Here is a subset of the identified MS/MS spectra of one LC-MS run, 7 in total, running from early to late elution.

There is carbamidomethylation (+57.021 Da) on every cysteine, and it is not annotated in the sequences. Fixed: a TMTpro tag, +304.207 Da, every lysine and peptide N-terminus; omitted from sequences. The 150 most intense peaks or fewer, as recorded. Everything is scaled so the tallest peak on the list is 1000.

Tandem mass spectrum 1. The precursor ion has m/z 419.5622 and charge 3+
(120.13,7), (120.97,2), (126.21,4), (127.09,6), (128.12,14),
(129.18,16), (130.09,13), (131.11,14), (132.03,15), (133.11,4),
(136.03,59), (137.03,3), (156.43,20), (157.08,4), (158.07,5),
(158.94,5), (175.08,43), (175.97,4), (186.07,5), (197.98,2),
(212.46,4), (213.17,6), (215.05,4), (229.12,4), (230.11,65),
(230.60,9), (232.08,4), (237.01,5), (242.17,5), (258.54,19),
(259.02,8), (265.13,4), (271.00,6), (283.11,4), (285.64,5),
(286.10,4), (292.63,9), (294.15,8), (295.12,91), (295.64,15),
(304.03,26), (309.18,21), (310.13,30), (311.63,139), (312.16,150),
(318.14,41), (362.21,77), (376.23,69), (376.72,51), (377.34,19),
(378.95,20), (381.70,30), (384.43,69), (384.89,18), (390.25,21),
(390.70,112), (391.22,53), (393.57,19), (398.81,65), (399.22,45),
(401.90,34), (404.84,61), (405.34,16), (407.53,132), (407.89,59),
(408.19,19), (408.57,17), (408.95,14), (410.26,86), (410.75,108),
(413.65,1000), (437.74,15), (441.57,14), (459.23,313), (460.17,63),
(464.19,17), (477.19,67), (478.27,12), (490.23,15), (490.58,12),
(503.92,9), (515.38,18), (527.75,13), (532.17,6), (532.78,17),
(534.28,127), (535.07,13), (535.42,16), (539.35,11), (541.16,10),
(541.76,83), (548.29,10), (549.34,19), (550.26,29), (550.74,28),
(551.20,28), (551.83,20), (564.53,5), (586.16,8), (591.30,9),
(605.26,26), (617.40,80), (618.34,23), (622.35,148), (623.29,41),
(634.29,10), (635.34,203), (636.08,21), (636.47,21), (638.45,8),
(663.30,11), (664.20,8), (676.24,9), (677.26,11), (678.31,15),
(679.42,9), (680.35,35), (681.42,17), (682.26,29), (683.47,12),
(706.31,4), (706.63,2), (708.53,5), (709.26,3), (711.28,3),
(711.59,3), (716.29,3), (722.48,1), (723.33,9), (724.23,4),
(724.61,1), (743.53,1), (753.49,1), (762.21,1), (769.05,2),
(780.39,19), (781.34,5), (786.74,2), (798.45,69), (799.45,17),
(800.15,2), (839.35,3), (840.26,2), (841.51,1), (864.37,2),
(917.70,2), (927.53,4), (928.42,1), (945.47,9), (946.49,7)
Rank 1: ATGTYFHR - confident
Monoisotopic mass: 1255.6634 Da | Precursor mass error: +1.1 ppm | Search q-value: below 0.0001 | Residues the ladder does not order: none
Annotation: Imm-Y 136.03 | y1 175.08 | y3++ 230.11 | y2-NH3 295.12 | b4-H2O++ 309.18 | y4++ 311.63 | y2 312.16 | b4++ 318.14 | y5++ 362.21 | b1 376.23 | y6-H2O++ 381.70 | y6++ or b5-H2O++ 390.70 | parent-H2O+++ 413.65 | y3 459.23 | y3 M+1 460.17 | b2 477.19 | b2 M+1 478.27 | b3 534.28 | b7++ 541.76 | y4-NH3 605.26 | b4-H2O 617.40 | b4-H2O M+1 618.34 | y4 622.35 | y4 M+1 623.29 | b4 635.34 | b5 798.45 | b5 M+1 799.45

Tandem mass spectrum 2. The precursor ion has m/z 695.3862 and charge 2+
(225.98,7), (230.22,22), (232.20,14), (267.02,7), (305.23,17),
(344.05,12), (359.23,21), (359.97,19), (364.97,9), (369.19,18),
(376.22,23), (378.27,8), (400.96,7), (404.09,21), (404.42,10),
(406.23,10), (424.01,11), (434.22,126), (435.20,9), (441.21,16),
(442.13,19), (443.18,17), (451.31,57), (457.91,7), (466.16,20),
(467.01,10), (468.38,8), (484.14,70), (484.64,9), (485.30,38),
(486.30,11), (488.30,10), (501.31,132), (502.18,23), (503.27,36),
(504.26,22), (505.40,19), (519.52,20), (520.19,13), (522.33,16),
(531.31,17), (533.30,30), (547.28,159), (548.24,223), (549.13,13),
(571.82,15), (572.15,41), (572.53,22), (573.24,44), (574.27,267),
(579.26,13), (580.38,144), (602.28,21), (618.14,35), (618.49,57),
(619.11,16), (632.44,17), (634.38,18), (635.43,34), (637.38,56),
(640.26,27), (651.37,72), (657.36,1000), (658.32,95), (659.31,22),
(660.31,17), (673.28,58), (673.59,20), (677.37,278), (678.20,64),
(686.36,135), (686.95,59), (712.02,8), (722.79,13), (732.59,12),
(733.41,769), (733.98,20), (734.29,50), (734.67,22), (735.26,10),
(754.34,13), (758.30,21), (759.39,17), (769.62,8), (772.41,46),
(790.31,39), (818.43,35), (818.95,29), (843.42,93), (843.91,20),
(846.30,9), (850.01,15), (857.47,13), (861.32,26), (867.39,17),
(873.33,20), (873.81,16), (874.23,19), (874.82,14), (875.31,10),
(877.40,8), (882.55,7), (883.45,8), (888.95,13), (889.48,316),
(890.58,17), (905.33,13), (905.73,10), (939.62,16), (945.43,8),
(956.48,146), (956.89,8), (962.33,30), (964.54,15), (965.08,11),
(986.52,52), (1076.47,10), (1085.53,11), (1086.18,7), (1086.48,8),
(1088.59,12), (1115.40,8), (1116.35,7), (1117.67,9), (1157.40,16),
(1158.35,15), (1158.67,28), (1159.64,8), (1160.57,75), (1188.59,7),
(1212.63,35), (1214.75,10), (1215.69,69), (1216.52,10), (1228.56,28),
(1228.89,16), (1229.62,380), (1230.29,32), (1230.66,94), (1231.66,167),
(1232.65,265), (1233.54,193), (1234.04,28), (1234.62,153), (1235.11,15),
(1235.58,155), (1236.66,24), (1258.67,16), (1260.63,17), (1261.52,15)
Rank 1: ELADGVPQTR - confident
Monoisotopic mass: 1388.7584 Da | Precursor mass error: -0.4 ppm | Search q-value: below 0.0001 | Residues the ladder does not order: Q8-T9
Annotation: y3 404.09 | b1 434.22 | b1 M+1 435.20 | y4-NH3 484.14 | y4 501.31 | y4 M+1 502.18 | b2 547.28 | b3 618.49 | y6-NH3 640.26 | y6 657.36 | y6 M+1 658.32 | parent-H2O++ 686.36 | b4 733.41 | b5 790.31 | y8 843.42 | b6 889.48 | b6 M+1 890.58 | y9 956.48 | b7 986.52 | b9 1215.69 | b9 M+1 1216.52

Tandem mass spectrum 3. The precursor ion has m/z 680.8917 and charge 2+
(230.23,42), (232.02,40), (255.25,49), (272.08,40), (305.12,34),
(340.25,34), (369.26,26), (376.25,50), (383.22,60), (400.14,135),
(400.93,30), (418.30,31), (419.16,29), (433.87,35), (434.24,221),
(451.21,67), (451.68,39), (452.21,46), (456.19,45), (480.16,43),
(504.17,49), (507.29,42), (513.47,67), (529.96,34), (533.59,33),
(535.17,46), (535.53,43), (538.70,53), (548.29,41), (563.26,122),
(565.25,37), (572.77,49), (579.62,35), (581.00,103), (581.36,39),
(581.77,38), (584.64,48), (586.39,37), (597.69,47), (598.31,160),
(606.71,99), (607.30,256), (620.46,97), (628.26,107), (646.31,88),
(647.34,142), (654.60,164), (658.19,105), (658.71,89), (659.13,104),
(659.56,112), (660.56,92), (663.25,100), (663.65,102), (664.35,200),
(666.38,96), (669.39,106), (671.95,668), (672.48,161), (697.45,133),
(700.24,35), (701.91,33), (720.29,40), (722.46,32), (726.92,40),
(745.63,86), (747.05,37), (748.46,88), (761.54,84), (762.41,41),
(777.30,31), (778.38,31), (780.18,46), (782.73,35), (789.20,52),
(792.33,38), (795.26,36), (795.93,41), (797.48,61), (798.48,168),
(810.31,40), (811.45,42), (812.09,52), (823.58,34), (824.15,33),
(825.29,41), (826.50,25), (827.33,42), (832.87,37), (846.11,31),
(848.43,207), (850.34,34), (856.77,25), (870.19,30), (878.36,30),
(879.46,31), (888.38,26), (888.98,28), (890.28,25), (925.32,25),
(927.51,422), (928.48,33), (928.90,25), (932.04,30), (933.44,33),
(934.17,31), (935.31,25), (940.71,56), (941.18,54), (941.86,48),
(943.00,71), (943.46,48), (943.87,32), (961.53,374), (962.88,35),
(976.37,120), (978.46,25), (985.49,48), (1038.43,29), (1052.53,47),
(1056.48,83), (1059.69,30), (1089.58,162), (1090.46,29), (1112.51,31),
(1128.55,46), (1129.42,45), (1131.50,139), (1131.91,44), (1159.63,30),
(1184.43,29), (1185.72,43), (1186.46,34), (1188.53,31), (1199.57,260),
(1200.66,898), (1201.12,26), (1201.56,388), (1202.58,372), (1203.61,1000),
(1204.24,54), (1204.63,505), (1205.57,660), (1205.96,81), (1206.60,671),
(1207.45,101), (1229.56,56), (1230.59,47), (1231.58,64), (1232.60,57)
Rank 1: ETELALPAGR - confident
Monoisotopic mass: 1359.7683 Da | Precursor mass error: +0.4 ppm | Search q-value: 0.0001 | Residues the ladder does not order: T2-E3, L4-A5, P7-A8, G9-R10
Annotation: y2 232.02 | y4-NH3 383.22 | y4 400.14 | b1 434.24 | a2 507.29 | b3-H2O 646.31 | b3-NH3 647.34 | b3 664.35 | parent-H2O++ 671.95 | y7 697.45 | b5 848.43 | y9 927.51 | y9 M+1 928.48 | b6 961.53

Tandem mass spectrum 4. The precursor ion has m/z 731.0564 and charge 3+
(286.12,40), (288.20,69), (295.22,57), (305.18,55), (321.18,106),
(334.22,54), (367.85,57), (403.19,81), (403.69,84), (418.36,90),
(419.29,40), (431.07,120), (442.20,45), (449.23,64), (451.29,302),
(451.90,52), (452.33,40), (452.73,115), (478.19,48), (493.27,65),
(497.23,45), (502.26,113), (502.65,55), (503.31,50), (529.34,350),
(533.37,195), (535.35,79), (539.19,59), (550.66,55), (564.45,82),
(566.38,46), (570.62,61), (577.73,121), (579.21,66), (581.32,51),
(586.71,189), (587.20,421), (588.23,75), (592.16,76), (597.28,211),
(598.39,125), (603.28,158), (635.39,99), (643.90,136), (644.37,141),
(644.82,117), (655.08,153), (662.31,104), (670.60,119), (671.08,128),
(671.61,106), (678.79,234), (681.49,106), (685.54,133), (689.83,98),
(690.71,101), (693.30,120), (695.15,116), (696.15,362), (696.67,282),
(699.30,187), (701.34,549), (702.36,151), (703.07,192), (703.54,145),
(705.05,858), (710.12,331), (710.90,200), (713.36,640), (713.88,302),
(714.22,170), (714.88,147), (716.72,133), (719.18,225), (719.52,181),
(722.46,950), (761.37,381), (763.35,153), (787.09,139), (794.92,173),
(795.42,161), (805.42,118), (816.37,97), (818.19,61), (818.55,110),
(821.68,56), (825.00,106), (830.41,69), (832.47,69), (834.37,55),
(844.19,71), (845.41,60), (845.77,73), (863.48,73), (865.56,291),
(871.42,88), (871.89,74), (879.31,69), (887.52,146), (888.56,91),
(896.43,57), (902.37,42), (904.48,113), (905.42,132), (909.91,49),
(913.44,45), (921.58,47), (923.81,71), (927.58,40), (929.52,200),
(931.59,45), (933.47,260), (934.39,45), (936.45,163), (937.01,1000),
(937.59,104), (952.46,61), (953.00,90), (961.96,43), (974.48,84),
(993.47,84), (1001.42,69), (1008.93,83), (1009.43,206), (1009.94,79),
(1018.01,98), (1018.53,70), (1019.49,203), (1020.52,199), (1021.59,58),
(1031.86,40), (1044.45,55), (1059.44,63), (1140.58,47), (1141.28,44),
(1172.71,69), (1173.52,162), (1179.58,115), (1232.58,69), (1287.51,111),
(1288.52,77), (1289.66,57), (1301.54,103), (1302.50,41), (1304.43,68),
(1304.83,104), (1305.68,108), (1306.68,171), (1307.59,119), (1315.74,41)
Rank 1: QDSVAVDPTSGQVTDVLR - probable
Monoisotopic mass: 2190.1453 Da | Precursor mass error: +1.0 ppm | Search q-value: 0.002 | Residues the ladder does not order: Q1-S3, V4-A5, P8-T9, Q12-V13, D15-V16
Annotation: y2 288.20 | y4 502.26 | y11++ 587.20 | y5 603.28 | b3 635.39 | b11++ 681.49 | b13++ 794.92 | b5 805.42 | y7 830.41 | y8 887.52 | y8 M+1 888.56 | b6 904.48 | y9 974.48 | b17++ 1008.93 | b7 1019.49 | y11 1172.71 | y12 1287.51 | y12 M+1 1288.52

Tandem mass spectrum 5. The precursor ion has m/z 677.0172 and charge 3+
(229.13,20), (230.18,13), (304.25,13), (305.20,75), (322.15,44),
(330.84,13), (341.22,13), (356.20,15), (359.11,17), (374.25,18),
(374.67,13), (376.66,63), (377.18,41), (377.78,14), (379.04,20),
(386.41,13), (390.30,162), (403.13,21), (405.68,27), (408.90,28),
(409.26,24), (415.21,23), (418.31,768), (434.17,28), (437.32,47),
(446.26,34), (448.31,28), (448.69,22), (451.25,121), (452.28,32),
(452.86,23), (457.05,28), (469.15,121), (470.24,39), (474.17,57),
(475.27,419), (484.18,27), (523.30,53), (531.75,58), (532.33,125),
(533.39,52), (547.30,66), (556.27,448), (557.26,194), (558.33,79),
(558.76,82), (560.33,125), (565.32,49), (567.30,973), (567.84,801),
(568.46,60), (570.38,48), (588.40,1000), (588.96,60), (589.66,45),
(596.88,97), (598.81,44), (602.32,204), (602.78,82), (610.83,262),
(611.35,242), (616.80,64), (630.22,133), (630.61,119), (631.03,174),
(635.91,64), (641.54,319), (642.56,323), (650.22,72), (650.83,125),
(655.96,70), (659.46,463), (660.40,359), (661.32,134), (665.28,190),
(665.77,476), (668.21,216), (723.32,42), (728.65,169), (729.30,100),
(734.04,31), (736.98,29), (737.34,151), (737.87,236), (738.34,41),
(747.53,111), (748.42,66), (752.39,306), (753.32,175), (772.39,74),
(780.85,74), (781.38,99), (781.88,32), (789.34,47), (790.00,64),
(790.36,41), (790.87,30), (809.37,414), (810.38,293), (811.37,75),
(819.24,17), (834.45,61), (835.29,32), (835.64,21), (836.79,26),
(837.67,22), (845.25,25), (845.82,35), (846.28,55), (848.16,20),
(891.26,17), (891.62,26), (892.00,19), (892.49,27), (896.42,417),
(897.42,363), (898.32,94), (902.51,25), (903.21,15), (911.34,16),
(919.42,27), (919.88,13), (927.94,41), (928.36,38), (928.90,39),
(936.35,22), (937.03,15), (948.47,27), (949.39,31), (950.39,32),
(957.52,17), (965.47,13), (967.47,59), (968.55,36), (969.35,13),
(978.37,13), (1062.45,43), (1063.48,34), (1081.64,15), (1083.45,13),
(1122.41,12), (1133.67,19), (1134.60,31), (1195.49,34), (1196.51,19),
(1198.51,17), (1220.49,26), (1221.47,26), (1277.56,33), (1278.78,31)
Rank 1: ELLSSGGNASGPVSFM(+15.99)R - confident
Monoisotopic mass: 2028.0271 Da | Precursor mass error: +1.3 ppm | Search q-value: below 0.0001 | Residues the ladder does not order: L3-S4, P12-V13, M16-R17
Annotation: y2 322.15 | b1 434.17 | y8++ 448.69 | y3-H2O 451.25 | y3 469.15 | y3 M+1 470.24 | b2 547.30 | y4 556.27 | y4 M+1 557.26 | b9-H2O++ or b9-NH3++ 558.76 | b9++ 567.30 | b10++ 610.83 | b11-H2O++ 630.61 | y13++ 641.54 | b13-H2O++ 728.65 | b13++ 737.87 | b4 747.53 | b4 M+1 748.42 | y6 752.39 | y6 M+1 753.32 | b14++ 781.38 | y7 809.37 | b5 834.45 | b5 M+1 835.29 | y8 896.42 | b7 948.47 | y9 967.47 | y9 M+1 968.55 | y12 1195.49 | y12 M+1 1196.51

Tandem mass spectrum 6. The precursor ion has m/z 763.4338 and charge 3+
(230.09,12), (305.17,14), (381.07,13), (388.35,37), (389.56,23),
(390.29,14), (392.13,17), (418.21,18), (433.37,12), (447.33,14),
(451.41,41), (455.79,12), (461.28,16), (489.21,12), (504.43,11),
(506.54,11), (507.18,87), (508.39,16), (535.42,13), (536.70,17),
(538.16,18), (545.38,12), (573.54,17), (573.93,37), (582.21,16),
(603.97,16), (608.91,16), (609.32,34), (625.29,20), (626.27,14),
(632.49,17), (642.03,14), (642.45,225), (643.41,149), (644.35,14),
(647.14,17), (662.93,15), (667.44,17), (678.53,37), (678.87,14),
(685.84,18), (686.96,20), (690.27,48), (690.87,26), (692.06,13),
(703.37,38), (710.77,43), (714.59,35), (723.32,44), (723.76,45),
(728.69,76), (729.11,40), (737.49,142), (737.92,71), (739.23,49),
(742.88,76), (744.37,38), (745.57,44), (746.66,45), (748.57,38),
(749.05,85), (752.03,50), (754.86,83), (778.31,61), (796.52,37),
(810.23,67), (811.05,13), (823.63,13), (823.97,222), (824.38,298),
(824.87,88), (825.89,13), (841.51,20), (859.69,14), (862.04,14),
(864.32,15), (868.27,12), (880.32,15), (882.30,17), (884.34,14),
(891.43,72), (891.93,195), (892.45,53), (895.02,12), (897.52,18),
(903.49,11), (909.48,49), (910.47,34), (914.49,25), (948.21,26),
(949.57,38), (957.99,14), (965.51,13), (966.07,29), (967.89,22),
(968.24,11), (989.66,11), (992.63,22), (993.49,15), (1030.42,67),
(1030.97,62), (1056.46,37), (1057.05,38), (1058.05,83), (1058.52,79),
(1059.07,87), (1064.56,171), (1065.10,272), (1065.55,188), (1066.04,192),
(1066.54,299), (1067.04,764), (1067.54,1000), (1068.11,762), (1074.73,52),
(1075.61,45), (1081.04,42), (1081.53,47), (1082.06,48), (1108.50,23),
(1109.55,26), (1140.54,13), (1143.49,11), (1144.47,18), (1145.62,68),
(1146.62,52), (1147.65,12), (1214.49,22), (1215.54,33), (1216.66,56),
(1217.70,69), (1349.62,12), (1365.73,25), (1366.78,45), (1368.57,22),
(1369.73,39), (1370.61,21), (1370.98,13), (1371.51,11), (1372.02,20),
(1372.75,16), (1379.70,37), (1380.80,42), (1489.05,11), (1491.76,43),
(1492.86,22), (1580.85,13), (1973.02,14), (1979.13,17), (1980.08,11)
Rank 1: SDTTSIYAAKPWLAR - probable
Monoisotopic mass: 2287.2822 Da | Precursor mass error: -1.1 ppm | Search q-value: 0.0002 | Residues the ladder does not order: S1-D2, T3-S5, P11-A14
Annotation: b2 507.18 | y5 642.45 | b5-H2O 778.31 | b5 796.52 | b10++ 824.38 | y13++ 891.93 | b6 909.48 | b6 M+1 910.47 | b14++ 1058.05 | y6 1074.73 | y7 1145.62 | y7 M+1 1146.62 | b9 1214.49 | y8 1216.66 | y9 1379.70

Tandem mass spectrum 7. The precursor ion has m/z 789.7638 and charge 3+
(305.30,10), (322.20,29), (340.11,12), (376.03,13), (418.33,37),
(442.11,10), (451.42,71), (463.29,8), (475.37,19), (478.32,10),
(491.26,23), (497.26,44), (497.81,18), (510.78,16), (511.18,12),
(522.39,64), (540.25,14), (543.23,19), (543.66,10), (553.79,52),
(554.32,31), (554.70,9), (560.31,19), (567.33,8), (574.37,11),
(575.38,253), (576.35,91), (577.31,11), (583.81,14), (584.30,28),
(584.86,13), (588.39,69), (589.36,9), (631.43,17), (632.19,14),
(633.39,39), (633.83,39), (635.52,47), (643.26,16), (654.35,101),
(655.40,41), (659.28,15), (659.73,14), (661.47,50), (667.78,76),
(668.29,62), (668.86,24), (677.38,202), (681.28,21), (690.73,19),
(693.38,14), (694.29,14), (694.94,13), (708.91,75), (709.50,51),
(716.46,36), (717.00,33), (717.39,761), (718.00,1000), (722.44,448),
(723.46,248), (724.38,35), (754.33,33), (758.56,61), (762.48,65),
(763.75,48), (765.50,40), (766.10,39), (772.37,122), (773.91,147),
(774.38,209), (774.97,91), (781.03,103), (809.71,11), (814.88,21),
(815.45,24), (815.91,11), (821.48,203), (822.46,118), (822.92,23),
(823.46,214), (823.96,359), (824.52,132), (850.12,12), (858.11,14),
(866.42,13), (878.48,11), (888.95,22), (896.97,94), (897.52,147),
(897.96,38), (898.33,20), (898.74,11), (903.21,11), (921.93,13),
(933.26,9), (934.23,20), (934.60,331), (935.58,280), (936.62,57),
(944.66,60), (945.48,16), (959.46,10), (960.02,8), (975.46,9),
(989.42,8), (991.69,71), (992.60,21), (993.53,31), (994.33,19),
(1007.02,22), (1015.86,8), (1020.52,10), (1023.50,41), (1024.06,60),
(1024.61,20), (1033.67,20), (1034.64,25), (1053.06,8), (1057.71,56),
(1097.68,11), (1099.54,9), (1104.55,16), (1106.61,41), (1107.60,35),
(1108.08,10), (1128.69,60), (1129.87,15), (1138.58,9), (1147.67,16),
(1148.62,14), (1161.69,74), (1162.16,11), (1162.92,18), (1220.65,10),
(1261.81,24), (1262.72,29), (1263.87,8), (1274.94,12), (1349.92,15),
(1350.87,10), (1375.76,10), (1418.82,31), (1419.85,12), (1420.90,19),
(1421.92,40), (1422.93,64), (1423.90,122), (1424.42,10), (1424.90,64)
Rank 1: SDFPNQINNVLVFPGVFR - probable
Monoisotopic mass: 2366.2708 Da | Precursor mass error: -0.5 ppm | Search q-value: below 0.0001 | Residues the ladder does not order: S1-F3, P4-Q6, N8-V10, P14-V16, F17-R18
Annotation: y2 322.20 | y5 575.38 | y5 M+1 576.35 | b3 654.35 | b3 M+1 655.40 | b10++ 717.39 | y6 722.44 | b11++ 774.38 | y7 821.48 | y7 M+1 822.46 | b12++ 823.46 | b13++ 896.97 | y8 934.60 | b6 993.53 | b7 1106.61 | b7 M+1 1107.60 | y11 1261.81

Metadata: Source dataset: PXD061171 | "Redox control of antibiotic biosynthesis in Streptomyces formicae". The sample derives from Streptomyces formicae. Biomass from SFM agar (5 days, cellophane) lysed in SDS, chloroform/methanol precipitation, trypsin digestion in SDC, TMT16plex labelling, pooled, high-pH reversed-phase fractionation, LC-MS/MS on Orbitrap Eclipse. The sample: material: whole-cell biomass; medium: SFM agar; time: 5 days growth. Digested with trypsin. Instrument: Orbitrap Eclipse, CID. Low-resolution MS/MS; allow 0.5 m/z on fragment masses.